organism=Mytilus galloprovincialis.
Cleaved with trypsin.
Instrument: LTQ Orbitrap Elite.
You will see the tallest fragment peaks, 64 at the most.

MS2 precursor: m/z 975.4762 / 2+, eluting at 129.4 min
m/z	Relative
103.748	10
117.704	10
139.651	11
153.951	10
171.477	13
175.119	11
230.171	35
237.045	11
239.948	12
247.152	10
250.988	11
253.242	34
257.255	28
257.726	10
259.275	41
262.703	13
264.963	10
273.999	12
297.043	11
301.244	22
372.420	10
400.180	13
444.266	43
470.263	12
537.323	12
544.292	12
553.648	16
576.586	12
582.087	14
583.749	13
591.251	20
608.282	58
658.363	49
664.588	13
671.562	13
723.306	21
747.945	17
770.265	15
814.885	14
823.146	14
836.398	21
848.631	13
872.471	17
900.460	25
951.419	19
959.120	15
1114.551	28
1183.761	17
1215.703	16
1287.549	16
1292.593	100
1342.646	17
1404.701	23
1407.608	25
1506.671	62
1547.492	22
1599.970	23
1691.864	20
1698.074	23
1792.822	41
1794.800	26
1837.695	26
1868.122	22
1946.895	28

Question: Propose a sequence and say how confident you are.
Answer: (+229.16)-VDVN(+0.98)GNAVDIDMTNSR
Probability: 99%

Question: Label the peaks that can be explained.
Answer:
175.12  y1
608.28  y5
723.31  y6
836.40  y7
951.42  y8
1292.59  y12
1407.61  y13
1506.67  y14
444.27  b2
658.36  b4
900.46  b7
1114.55  b9
1342.65  b11
591.25  y5-NH3
301.24  a1
872.47  a7
400.18  internal-NAVD
230.17  cleaved tag

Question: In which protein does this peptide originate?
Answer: Hemicentin (MGAL_10B052986, A0A8B6GHQ6), residues 2934 to 2949 (not unique: other genes encoding it, 1).

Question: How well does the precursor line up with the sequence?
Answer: Theory gives m/z 975.4754; the error is then +0.8 ppm.

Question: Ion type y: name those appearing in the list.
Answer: y1, y5, y6, y7, y8, y12, y13 and y14.